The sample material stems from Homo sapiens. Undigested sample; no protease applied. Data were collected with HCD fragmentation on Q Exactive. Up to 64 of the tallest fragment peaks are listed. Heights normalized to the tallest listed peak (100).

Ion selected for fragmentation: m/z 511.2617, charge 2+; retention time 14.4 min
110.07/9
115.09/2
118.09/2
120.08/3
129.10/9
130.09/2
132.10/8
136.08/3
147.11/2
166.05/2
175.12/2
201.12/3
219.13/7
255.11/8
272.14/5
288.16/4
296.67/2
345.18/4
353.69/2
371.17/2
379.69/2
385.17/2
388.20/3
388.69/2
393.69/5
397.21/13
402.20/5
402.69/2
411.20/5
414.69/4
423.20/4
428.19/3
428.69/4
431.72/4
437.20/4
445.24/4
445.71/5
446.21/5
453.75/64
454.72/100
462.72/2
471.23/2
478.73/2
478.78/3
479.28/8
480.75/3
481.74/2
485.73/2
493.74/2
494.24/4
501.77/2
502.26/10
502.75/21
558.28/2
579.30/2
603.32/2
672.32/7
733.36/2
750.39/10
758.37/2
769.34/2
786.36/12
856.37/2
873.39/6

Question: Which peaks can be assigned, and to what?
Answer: 132.10 = y1 +L; 219.13 = y2 +S; 603.32 = y5 +RNN; 750.39 = y6 +F; 453.75 = y7(2+) +R; 272.14 = b2 +DR; 288.16 = b4(2+) +FR; 345.18 = b5(2+) +N; 402.20 = b6(2+) +N; 445.71 = b7(2+) +S; 201.12 = y2-18; 733.36 = y6-17; 445.24 = y7-17(2+); 255.11 = b2-17; 558.28 = b4-17; 672.32 = b5-17; 786.36 = b6-17; 393.69 = b6-17(2+); 873.39 = b7-17; 437.20 = b7-17(2+); 502.26 = p-18(2+); 502.75 = p-17(2+); 120.08 = F immonium

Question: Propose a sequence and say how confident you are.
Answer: DRFRNNSL [0.99]

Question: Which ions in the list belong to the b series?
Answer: b2, b4, b5, b6 and b7.